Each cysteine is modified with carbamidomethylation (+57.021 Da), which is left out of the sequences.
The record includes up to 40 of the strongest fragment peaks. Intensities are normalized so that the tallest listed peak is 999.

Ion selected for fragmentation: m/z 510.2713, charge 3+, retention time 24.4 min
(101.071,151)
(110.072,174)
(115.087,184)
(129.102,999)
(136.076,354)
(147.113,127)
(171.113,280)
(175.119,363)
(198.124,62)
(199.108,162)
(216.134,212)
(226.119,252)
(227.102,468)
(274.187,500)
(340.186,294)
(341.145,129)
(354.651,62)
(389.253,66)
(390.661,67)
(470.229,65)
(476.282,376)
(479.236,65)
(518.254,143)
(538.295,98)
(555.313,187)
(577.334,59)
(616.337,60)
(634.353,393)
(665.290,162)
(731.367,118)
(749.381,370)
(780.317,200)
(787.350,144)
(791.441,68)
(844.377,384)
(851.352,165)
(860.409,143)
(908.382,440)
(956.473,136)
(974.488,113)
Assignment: SKPELPQDGTSTLR (confidence 0.98)
Modified residues: none
Theoretical neutral mass: 1527.7893 Da
Precursor mass error: +1.8 ppm
Backbone bonds with an ion: 8 of 13
Protein match: Proenkephalin-A (PENK, P01210)
Residues: 72-85
Taxon: Homo sapiens
Order not shown by the fragments: S1-K2, P3-L5, P6-Q7, T12-L13
Explained peaks:
y6	634.353
y4	476.282
y7	749.381
y1	175.119
int PEL	340.186
b2	216.134
b5	555.313
b2-NH3	199.108
imm. Q	101.071
y8-NH3	860.409
b10-H2O(2+)	518.254
y9-H2O	956.473
int PQD	341.145
y7-H2O	731.367
y9	974.488
y3	389.253
y9-NH3(2+)	479.236
b2-H2O	198.124
y6-H2O	616.337
y5	577.334

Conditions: This one is from Homo sapiens. Sample conditions: material: cerebrospinal fluid; method: label-free nanoLC-MS/MS, Q Exactive DDA Top12. Fragmentation | HCD.